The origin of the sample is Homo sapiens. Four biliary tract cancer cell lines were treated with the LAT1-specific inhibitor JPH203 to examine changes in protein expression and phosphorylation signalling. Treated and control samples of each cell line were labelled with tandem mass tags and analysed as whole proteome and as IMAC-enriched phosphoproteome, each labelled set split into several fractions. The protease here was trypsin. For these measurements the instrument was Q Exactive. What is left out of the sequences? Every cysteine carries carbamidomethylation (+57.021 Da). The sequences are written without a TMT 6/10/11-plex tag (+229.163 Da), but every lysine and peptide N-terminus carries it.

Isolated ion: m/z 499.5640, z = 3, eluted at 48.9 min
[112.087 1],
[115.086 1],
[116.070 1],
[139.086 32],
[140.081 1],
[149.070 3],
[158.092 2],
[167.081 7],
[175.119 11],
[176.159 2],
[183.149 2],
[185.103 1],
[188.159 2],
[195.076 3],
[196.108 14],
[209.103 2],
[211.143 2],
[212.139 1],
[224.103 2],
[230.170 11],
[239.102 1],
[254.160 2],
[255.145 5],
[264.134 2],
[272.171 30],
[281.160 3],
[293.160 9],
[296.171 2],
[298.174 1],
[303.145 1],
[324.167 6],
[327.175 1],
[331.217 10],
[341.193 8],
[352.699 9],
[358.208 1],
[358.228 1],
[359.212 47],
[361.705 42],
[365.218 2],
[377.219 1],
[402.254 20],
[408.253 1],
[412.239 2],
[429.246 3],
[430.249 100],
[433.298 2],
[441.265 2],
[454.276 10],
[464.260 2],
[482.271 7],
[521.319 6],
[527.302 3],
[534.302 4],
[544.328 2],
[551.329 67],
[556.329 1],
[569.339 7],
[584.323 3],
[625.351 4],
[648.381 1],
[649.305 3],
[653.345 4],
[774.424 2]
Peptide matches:
#1 EAPGS(ph)PPLS(ph)PR - secure, 99%
Modifications: phosphorylation on S5 and phosphorylation on S9 | Monoisotopic mass: 1495.6676 Da | Error: +1.7 ppm | Explained intensity: 64% | Protein: B-cell CLL/lymphoma 9-like protein (BCL9L, Q86UU0) | Residues: 17-27 | Taxon: Homo sapiens | Order taken from the database: S5-P6, P7-S9
Matched peaks:
[112.087 1] (imm(R-NH3)),
[115.086 1] (n/a),
[116.070 1] (n/a),
[139.086 32] (n/a),
[140.081 1] (n/a),
[149.070 3] (n/a),
[158.092 2] (y1-NH3),
[167.081 7] (n/a),
[175.119 11] (y1),
[176.159 2] (n/a),
[183.149 2] (PL-CO internal),
[185.103 1] (n/a),
[188.159 2] (n/a),
[195.076 3] (n/a),
[196.108 14] (n/a),
[209.103 2] (n/a),
[211.143 2] (PL internal),
[212.139 1] (n/a),
[224.103 2] (n/a),
[230.170 11] (intact tag),
[239.102 1] (n/a),
[254.160 2] (y2-H2O),
[255.145 5] (y2-NH3),
[264.134 2] (n/a),
[272.171 30] (y2),
[281.160 3] (n/a),
[293.160 9] (n/a),
[296.171 2] (n/a),
[298.174 1] (n/a),
[303.145 1] (n/a),
[324.167 6] (n/a),
[327.175 1] (n/a),
[331.217 10] (a1),
[341.193 8] (y3-H3PO4),
[352.699 9] (n/a),
[358.208 1] (n/a),
[358.228 1] (n/a),
[359.212 47] (b1),
[361.705 42] (n/a),
[365.218 2] (n/a),
[377.219 1] (n/a),
[402.254 20] (a2),
[408.253 1] (n/a),
[412.239 2] (b2-H2O),
[429.246 3] (n/a),
[430.249 100] (b2),
[433.298 2] (n/a),
[441.265 2] (n/a),
[454.276 10] (y4-H3PO4),
[464.260 2] (n/a),
[482.271 7] (n/a),
[521.319 6] (n/a),
[527.302 3] (b3),
[534.302 4] (n/a),
[544.328 2] (n/a),
[551.329 67] (y5-H3PO4),
[556.329 1] (a4),
[569.339 7] (n/a),
[584.323 3] (b4),
[625.351 4] (n/a),
[648.381 1] (y6-H3PO4),
[649.305 3] (y5),
[653.345 4] (b5-H3PO4),
[774.424 2] (n/a)